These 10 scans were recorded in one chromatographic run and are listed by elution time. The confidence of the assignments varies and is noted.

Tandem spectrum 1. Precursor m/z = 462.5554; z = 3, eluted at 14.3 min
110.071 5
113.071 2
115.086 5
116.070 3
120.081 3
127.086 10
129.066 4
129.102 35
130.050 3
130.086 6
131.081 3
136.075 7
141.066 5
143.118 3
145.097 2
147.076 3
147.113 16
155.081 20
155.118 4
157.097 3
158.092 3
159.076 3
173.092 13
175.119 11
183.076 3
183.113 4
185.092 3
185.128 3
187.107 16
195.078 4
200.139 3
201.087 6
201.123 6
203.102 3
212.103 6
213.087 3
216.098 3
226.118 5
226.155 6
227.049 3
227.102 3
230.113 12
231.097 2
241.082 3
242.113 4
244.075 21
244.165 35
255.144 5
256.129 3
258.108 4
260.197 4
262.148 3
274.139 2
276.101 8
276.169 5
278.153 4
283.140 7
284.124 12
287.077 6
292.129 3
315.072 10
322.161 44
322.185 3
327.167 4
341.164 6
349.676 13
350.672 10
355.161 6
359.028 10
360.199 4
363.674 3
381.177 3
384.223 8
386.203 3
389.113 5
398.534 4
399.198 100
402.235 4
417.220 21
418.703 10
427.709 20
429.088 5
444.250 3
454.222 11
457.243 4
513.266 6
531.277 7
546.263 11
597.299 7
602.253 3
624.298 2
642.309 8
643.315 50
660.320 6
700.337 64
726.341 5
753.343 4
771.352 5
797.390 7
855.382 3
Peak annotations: 147.113 is y1 +K | 244.165 is y2 +P | 402.235 is y4 +GT | 531.277 is y5 +E | 660.320 is y6 +E | 771.352 is y7 +E(-h2o) | 200.139 is b2 +KA | 386.203 is b4 +EG | 457.243 is b5 +A | 726.341 is b8 +GTE(-h2o) | 363.674 is b8 2+ | 855.382 is b9 +E | 129.102 is y1-H2O | 130.086 is y1-NH3 | 226.155 is y2-H2O | 384.223 is y4-H2O | 513.266 is y5-H2O | 642.309 is y6-H2O | 753.343 is y7-H2O | 183.113 is b2-NH3 | 185.092 is b4-NH3 2+ | 597.299 is b7-H2O | 355.161 is b8-NH3 2+
Proposed sequence: KAEGAGTE(-h2o)EEGTPK (likely); alternatively KAEGAGTEE(-h2o)EGTPK (long shot); alternatively KAEGAGT(-h2o)EEEGTPK (long shot)

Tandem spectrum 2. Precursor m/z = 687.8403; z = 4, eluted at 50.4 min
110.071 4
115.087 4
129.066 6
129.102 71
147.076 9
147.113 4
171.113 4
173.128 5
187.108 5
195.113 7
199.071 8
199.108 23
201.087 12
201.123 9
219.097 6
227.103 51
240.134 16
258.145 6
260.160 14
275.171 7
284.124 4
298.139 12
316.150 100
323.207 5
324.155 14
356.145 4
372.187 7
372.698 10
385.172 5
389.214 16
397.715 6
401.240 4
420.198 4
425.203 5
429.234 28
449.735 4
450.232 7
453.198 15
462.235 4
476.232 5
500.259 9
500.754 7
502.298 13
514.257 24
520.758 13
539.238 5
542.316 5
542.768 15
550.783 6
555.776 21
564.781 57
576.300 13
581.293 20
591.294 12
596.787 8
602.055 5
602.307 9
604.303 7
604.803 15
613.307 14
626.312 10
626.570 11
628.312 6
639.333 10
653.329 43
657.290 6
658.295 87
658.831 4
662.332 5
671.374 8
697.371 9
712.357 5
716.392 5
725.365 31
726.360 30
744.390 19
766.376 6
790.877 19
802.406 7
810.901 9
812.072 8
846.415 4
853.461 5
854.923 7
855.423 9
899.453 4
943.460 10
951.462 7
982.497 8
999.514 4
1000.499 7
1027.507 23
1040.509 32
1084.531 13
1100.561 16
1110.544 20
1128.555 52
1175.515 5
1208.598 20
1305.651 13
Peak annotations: 219.097 is y2 +EA | 316.150 is y3 +P | 429.234 is y4 +L | 943.460 is y8 | 1040.509 is y9 +P | 520.758 is y9 2+ | 476.232 is y12 3+ +EEK | 810.901 is y14 2+ +PP | 129.066 is b2 +GA | 420.198 is b5 +GPH | 576.300 is b6 +R | 744.390 is b8 +PA | 372.698 is b8 2+ | 449.735 is b10 2+ +PG | 1027.507 is b11 +E | 514.257 is b11 2+ | 1128.555 is b12 +T | 564.781 is b12 2+ | 613.307 is b13 2+ +P | 726.360 is b15 2+ +PE | 790.877 is b16 2+ +E | 854.923 is b17 2+ +K | 201.087 is y2-H2O | 298.139 is y3-H2O | 1110.544 is b12-H2O | 555.776 is b12-H2O 2+ | 604.303 is b13-H2O 2+ | 716.392 is a8 | 999.514 is a11 | 1100.561 is a12 | 171.113 is TP-CO internal | 195.113 is PP internal | 199.108 is TP internal | 227.103 is PE internal | 240.134 is EK-H2O internal | 258.145 is EK internal | 284.124 is PGE internal | 323.207 is KPP internal | 324.155 is PPE internal | 356.145 is PEE internal | 385.172 is PGET internal | 425.203 is ETPP internal | 453.198 is PPEE internal | 581.293 is PPEEK internal | 628.312 is PKEC(cam)L internal | 725.365 is PPKEC(cam)L internal | 110.071 is Imm-H | 855.423 is b17 2+ 13C
Proposed sequence: GAGPHRPAPGETPPEEKPPKEC(cam)LPEA (near certain)

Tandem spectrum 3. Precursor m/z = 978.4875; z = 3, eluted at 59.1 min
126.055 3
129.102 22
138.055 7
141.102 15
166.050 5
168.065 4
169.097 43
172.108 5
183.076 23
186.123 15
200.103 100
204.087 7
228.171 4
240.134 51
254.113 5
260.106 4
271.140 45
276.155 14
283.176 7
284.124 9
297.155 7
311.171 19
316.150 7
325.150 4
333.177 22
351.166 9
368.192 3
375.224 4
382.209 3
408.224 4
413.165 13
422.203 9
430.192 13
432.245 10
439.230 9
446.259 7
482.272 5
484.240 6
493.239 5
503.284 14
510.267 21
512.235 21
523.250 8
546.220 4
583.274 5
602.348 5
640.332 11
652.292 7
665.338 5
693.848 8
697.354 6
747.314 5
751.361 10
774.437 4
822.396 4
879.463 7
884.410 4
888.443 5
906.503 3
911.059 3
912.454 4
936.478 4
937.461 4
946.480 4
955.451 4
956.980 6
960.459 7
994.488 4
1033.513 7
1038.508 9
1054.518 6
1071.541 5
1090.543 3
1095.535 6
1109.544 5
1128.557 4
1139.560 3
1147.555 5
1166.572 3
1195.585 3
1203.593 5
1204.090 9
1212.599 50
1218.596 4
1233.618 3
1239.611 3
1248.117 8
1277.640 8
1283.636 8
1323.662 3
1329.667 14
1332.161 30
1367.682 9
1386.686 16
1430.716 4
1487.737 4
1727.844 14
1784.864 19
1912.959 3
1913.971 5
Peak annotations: 333.177 is y2 +K(cam)E | 432.245 is y3 +V | 503.284 is y4 +A | 602.348 is y5 +V | 946.480 is y8 +DQT | 1033.513 is y9 +S | 1147.555 is y10 +N | 1218.596 is y11 +A | 1386.686 is y13 +PA | 693.848 is y13 2+ | 1487.737 is y14 +T | 1784.864 is y17 +PAE | 1912.959 is y18 +K | 956.980 is y18 2+ | 1128.557 is y21 2+ +DEV | 1212.599 is y23 2+ +PA | 1248.117 is y24 2+ +A | 1283.636 is y25 2+ +A | 1332.161 is y26 2+ +P | 888.443 is y26 3+ | 1367.682 is y27 2+ +A | 200.103 is b2 +AQ | 271.140 is b3 +A | 368.192 is b4 +P | 439.230 is b5 +A | 510.267 is b6 +A | 994.488 is b21 2+ | 316.150 is y2-NH3 | 1203.593 is y23-H2O 2+ | 1204.090 is y23-NH3 2+ | 1239.611 is y24-NH3 2+ | 183.076 is b2-NH3 | 254.113 is b3-NH3 | 351.166 is b4-NH3 | 422.203 is b5-NH3 | 493.239 is b6-NH3 | 172.108 is a2 | 482.272 is a6 | 141.102 is AP-CO internal | 169.097 is AP internal | 228.171 is VK internal | 240.134 is APA internal | 284.124 is PAD internal | 297.155 is QAP internal | 311.171 is APAA internal | 408.224 is PAAPA internal | 413.165 is PADE internal | 512.235 is PADEV internal | 523.250 is PAAPAD internal | 640.332 is PADEVK internal | 1913.971 is y18 13C
Proposed sequence: AQAPAAPADEVKPAETPAANSDQTVAVK(cam)E (toss-up); alternatively AQAPAAPADEVKPAETPAANSDQTVAVKE(cam) (long shot)

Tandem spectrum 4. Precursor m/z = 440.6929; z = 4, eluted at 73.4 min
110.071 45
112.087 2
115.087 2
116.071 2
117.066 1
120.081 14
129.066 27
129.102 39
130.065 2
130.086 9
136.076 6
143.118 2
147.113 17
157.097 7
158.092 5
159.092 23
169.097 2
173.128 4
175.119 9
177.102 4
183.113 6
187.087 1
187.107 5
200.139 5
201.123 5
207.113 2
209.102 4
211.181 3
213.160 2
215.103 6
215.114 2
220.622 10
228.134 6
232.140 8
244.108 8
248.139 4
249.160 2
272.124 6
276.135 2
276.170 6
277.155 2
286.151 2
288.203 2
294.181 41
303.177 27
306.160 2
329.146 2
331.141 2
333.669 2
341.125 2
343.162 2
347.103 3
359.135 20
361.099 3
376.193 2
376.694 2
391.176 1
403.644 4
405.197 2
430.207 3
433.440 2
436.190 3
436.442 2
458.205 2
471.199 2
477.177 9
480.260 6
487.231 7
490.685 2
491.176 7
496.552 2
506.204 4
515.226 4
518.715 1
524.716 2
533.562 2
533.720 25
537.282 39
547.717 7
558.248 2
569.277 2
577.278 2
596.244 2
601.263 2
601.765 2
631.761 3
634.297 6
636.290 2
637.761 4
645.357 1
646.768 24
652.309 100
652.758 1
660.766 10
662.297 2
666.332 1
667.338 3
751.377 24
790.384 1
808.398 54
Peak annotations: no ion series assigned
Proposed sequence: no reliable match

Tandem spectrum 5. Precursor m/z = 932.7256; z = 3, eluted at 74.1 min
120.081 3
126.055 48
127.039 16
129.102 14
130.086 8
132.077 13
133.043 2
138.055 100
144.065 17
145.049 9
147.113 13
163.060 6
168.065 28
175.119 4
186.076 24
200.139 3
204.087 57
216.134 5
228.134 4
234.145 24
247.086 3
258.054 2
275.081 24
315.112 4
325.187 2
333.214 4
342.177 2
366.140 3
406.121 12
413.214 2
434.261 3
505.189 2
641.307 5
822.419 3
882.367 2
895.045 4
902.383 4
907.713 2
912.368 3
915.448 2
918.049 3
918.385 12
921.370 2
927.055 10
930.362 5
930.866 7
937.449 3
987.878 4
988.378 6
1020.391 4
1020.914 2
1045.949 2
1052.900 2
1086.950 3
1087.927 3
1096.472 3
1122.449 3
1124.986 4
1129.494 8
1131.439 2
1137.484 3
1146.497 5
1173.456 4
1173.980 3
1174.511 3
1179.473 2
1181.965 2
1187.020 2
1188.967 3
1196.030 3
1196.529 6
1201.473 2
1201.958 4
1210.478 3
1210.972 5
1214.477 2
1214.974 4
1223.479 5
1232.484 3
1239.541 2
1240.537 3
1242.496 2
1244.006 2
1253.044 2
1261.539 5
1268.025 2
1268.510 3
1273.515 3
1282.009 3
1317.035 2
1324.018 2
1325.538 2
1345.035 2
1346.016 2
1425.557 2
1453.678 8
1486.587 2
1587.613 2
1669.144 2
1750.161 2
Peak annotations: 147.113 is y1 +K | 234.145 is y2 +S | 333.214 is y3 +V | 434.261 is y4 +T | 822.419 is y8 | 937.449 is y9 +D | 1146.497 is y21 2+ | 1196.030 is y22 2+ +V | 1261.539 is y23 2+ +M | 275.081 is b2 +NC(cam) | 406.121 is b3 +M | 505.189 is b4 +V | 1325.538 is b11 | 930.362 is b16 2+ | 987.878 is b17 2+ +D | 1087.927 is b19 2+ +EA | 1131.439 is b20 2+ +S | 1181.965 is b21 2+ +T | 1232.484 is b22 2+ +T | 1282.009 is b23 2+ +V | 129.102 is y1-H2O | 130.086 is y1-NH3 | 216.134 is y2-H2O | 1137.484 is y21-H2O 2+ | 1187.020 is y22-H2O 2+ | 1253.044 is y23-NH3 2+ | 258.054 is b2-NH3 | 921.370 is b16-H2O 2+ | 1173.456 is b21-NH3 2+ | 1223.479 is b22-H2O 2+ | 1273.515 is b23-NH3 2+ | 1317.035 is b24-NH3 2+ | 247.086 is a2 | 927.055 is parent-NH3 3+ | 325.187 is NPL internal | 133.043 is Imm-C(cam) | 930.866 is b16 2+ 13C | 988.378 is b17 2+ 13C | 1196.529 is y22 2+ 13C
Proposed sequence: NC(cam)MVTTLC(cam)C(cam)GKNPLGDDEASTTVSK with a calcium ion in place of two protons (+37.947 Da) (unlocalised) (very likely)

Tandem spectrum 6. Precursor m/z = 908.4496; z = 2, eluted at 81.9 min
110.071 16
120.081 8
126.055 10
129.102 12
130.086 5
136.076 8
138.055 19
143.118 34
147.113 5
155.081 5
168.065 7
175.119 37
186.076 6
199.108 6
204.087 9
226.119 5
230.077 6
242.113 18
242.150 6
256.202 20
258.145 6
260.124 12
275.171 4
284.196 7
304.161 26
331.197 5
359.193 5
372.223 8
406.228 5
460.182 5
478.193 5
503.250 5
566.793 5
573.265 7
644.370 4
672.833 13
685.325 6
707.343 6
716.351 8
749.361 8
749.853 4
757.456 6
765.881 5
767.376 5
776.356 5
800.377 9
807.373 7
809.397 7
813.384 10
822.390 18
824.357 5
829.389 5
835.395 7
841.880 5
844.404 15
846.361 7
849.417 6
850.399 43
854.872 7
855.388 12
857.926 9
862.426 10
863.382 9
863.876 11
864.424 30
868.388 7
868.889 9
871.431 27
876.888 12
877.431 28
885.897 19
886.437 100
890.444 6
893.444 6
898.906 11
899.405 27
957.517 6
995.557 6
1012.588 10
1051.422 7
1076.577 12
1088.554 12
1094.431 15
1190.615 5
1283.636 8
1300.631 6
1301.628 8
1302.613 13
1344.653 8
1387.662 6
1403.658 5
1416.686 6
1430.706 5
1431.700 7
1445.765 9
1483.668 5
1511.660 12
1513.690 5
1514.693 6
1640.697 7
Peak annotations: 147.113 is y1 +K | 275.171 is y2 +Q | 644.370 is y5 +LQQ | 757.456 is y6 +L | 995.557 is y8 +TH | 1344.653 is y11 +PD(ca)V | 672.833 is y11 2+ | 1431.700 is y12 +S | 716.351 is y12 2+ | 765.881 is y13 2+ +V | 809.397 is y14 2+ +S | 857.926 is y15 2+ +P | 199.108 is b2 +TP | 707.343 is b13 2+ | 835.395 is b15 2+ +QQ | 129.102 is y1-H2O | 130.086 is y1-NH3 | 849.417 is y15-NH3 2+ | 258.145 is a3 | 110.071 is Imm-H
Proposed sequence: TPSVSPDVTHLLQQQK, carrying a calcium ion in place of two protons (+37.947 Da) at an undetermined site (toss-up)

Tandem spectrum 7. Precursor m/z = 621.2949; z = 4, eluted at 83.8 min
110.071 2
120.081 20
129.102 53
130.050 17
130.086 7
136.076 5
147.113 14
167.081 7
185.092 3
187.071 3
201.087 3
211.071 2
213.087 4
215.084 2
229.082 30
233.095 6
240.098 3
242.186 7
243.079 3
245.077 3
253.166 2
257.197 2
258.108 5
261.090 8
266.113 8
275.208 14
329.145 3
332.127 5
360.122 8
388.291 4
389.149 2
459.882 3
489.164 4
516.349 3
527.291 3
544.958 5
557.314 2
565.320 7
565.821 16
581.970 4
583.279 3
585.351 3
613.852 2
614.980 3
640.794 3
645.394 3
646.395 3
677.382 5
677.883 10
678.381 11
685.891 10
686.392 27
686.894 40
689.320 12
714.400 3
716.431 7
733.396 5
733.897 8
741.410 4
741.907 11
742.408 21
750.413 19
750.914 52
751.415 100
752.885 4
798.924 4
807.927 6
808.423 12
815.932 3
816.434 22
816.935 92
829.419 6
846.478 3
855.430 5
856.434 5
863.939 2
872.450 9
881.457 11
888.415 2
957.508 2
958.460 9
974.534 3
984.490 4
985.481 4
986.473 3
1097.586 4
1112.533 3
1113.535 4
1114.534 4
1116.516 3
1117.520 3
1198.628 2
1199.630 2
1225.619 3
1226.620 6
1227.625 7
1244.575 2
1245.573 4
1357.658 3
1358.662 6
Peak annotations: 147.113 is y1 +K | 583.279 is y10 2+ | 640.794 is y11 2+ +D | 689.320 is y12 2+ +P | 459.882 is y12 3+ | 585.351 is b5 | 714.400 is b6 +E | 829.419 is b7 +D | 958.460 is b8 +E | 129.102 is y1-H2O | 130.086 is y1-NH3 | 253.166 is b2-NH3 | 110.071 is Imm-H | 120.081 is Imm-F
Proposed sequence: LRFPAEDEFPDLSGHNNH(cam)MAK (long shot); alternatively LRFPAEDEFPDLSGH(cam)NNHMAK (long shot)

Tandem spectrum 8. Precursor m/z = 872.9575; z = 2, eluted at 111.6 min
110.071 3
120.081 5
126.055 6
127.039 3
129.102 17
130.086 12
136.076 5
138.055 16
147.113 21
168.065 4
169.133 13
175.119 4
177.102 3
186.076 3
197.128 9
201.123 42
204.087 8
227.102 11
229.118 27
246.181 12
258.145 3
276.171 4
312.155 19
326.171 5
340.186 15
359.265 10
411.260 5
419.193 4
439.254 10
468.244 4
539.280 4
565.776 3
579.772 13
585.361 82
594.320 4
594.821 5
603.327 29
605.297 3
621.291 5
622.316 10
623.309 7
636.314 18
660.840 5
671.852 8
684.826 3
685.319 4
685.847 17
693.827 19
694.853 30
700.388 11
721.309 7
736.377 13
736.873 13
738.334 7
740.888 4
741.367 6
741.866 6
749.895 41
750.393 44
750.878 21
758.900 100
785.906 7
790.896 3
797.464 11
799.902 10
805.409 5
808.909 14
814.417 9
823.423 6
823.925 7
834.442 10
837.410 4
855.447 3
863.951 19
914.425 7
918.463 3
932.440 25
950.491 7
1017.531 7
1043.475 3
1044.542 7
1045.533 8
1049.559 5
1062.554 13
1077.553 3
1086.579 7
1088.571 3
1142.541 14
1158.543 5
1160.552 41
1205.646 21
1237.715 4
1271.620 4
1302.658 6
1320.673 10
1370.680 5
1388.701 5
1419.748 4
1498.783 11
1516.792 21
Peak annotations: 147.113 is y1 +K | 246.181 is y2 +V | 359.265 is y3 +L | 585.361 is y5 +PE | 738.334 is y6 +D(ca) | 837.410 is y7 +V | 950.491 is y8 +L | 1049.559 is y9 +V | 1205.646 is y11 +GV | 603.327 is y11 2+ | 1320.673 is y12 +D | 660.840 is y12 2+ | 1419.748 is y13 +V | 1516.792 is y14 +P | 758.900 is y14 2+ | 823.423 is y15 2+ +E | 229.118 is b2 +VE | 326.171 is b3 +P | 1160.552 is b11 | 129.102 is y1-H2O | 130.086 is y1-NH3 | 721.309 is y6-NH3 | 594.320 is y11-H2O 2+ | 1302.658 is y12-H2O | 1498.783 is y14-H2O | 749.895 is y14-H2O 2+ | 750.393 is y14-NH3 2+ | 814.417 is y15-H2O 2+ | 1142.541 is b11-H2O | 201.123 is a2 | 863.951 is parent-H2O 2+ | 169.133 is PV-CO internal | 197.128 is PV internal | 227.102 is EP internal | 312.155 is PVD internal | 340.186 is PEL internal | 439.254 is PELV internal | 468.244 is PVDGV internal | 594.821 is y11-H2O 2+ 13C | 823.925 is y15 2+ 13C
Proposed sequence: VEPVDGVVLVDPELVK, carrying a calcium ion in place of two protons (+37.947 Da) at an undetermined site (very likely)

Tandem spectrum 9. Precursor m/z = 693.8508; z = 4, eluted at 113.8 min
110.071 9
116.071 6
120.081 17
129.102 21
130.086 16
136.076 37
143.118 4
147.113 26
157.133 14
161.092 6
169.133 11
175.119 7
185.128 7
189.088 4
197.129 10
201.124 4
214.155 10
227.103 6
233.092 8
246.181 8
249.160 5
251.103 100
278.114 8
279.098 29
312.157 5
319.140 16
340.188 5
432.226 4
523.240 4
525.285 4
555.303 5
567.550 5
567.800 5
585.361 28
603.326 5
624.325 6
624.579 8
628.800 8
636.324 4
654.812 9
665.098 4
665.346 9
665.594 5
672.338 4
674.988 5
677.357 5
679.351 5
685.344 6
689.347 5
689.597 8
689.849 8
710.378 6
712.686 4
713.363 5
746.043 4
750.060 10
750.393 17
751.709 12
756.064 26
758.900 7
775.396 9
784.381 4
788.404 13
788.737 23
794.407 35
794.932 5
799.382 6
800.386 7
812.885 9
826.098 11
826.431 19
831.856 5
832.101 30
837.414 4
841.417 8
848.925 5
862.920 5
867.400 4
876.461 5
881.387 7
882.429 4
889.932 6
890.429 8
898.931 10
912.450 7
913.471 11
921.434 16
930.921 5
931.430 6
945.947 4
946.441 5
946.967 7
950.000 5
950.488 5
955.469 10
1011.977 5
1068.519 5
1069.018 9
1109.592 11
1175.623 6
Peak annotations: 147.113 is y1 +K | 246.181 is y2 +V | 312.157 is y5 2+ +PE(ca)L | 837.414 is y7 +VD | 950.488 is y8 +L | 525.285 is y9 2+ +V | 603.326 is y11 2+ +GV | 710.378 is y13 2+ +VD | 758.900 is y14 2+ +P | 677.357 is y18 3+ | 756.064 is y20 3+ +HV | 794.407 is y21 3+ +D | 832.101 is y22 3+ +I | 624.325 is y22 4+ | 665.098 is y23 4+ +Y | 279.098 is b2 +DY | 628.800 is b10 2+ | 784.381 is b13 2+ +PVD | 812.885 is b14 2+ +G | 129.102 is y1-H2O | 130.086 is y1-NH3 | 750.393 is y14-NH3 2+ | 251.103 is a2 | 689.347 is parent-H2O 4+ | 689.597 is parent-NH3 4+ | 169.133 is PV-CO internal | 197.129 is PV internal | 227.103 is EP internal | 110.071 is Imm-H | 136.076 is Imm-Y | 624.579 is y22 4+ 13C | 665.346 is y23 4+ 13C | 665.594 is y23 4+ 13C2 | 689.849 is parent-NH3 4+ 13C
Proposed sequence: DYIDHVERVEPVDGVVLVDPELVK, carrying a calcium ion in place of two protons (+37.947 Da) at an undetermined site (very likely)

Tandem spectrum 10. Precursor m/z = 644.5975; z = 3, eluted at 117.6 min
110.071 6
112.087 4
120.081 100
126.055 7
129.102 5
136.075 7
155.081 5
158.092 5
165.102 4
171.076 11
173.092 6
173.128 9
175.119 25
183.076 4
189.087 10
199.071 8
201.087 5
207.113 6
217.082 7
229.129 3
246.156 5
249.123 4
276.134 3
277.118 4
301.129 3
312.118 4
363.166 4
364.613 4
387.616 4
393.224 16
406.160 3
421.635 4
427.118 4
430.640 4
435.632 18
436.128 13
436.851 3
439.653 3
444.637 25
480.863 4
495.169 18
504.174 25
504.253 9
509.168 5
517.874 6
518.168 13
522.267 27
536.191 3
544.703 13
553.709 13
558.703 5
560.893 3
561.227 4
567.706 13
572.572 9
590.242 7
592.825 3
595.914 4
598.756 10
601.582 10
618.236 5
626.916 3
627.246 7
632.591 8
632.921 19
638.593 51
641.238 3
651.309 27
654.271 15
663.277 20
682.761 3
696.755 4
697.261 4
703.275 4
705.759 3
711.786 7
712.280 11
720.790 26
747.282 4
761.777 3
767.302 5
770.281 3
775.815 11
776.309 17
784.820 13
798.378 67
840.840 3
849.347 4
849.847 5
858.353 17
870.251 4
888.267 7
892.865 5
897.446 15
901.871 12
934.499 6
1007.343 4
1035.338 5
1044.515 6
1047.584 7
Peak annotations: 175.119 is y1 +R | 246.156 is y2 +A | 393.224 is y3 +F | 522.267 is y4 +E | 651.309 is y5 +E | 798.378 is y6 +F | 897.446 is y7 +V | 1044.515 is y8 +F | 663.277 is y10 2+ +E(ca)N | 720.790 is y11 2+ +D | 784.820 is y12 2+ +Q | 858.353 is y13 2+ +F | 572.572 is y13 3+ | 901.871 is y14 2+ +S | 601.582 is y14 3+ | 217.082 is b2 +ES | 888.267 is b7 | 1035.338 is b8 +F | 158.092 is y1-NH3 | 229.129 is y2-NH3 | 504.253 is y4-H2O | 654.271 is y10-H2O 2+ | 711.786 is y11-H2O 2+ | 712.280 is y11-NH3 2+ | 775.815 is y12-H2O 2+ | 776.309 is y12-NH3 2+ | 849.347 is y13-H2O 2+ | 849.847 is y13-NH3 2+ | 892.865 is y14-H2O 2+ | 199.071 is b2-H2O | 870.251 is b7-H2O | 189.087 is a2 | 1007.343 is a8 | 638.593 is parent-H2O 3+ | 249.123 is FE-CO internal | 276.134 is FQ internal | 277.118 is FE internal | 363.166 is SFQ internal | 406.160 is FEE internal | 112.087 is Imm-R-NH3 | 120.081 is Imm-F
Proposed sequence: ESFQDENFVFEEFAR with a calcium ion in place of two protons (+37.947 Da) (unlocalised) (very likely)

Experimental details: This one is from Bos taurus. Rod outer segments in LiP buffer, calmodulin titration, 5 min proteinase K or water, boiled, deoxycholate, TCEP/iodoacetamide, trypsin/Lys-C, C18 cleanup; Easy-nLC 1200 C18 120 min gradient, Orbitrap Exploris 480, 41-window DIA; pooled DDA for library. Sample conditions: material: rod outer segment membranes. Enzyme: trypsin. Measured on Orbitrap Exploris 480 (HCD).